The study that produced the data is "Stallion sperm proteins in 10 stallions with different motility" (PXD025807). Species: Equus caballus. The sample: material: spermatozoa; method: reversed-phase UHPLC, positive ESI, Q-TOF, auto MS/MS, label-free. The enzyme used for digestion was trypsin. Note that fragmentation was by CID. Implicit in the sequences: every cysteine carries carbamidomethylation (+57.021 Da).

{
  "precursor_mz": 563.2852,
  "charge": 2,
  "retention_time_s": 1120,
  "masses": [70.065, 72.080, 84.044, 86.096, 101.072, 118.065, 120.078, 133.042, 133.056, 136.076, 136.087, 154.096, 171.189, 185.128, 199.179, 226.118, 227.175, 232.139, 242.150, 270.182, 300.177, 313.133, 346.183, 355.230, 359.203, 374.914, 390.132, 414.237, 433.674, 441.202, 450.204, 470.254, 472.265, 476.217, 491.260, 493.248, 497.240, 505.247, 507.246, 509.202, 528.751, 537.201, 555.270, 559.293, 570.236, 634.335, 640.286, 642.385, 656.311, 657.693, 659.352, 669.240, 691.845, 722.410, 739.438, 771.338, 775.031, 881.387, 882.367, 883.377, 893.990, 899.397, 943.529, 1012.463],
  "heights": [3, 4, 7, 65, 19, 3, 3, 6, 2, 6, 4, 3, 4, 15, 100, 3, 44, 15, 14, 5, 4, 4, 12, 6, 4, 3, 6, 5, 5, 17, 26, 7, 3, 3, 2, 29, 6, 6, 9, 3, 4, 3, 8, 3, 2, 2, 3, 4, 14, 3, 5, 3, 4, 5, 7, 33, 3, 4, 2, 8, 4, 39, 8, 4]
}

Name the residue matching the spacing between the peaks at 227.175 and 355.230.
The separation is 128.055, consistent with glutamine (Q) at residue mass 128.059.

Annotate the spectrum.
232.139 [y2 +GR], 346.183 [y3 +N], 493.248 [y4 +F], 656.311 [y5 +Y], 771.338 [y6 +D], 899.397 [y7 +Q], 450.204 [y7(2+)], 1012.463 [y8 +L], 227.175 [b2 +LL], 355.230 [b3 +Q], 470.254 [b4 +D], 476.217 [y4-NH3], 881.387 [y7-H2O], 882.367 [y7-NH3], 441.202 [y7-H2O(2+)], 199.179 [a2], 242.150 [LQ internal], 84.044 [imm Q-NH3], 86.096 [imm L/I], 101.072 [imm Q], 120.078 [imm F], 136.076 [imm Y]

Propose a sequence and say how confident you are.
LLQDYFNGR
Estimated probability: 0.99
Other possibilities: none

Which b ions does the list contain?
b2, b3 and b4.

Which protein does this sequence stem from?
Heat shock 70 kDa protein 1-like (HSPA1L, A0A9L0QWJ4), residues 1086 to 1094.

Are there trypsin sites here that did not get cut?
None were missed.

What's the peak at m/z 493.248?
The peak at m/z 493.248 is the ion y4, which here means the last 4 residues (FNGR), charge 1+.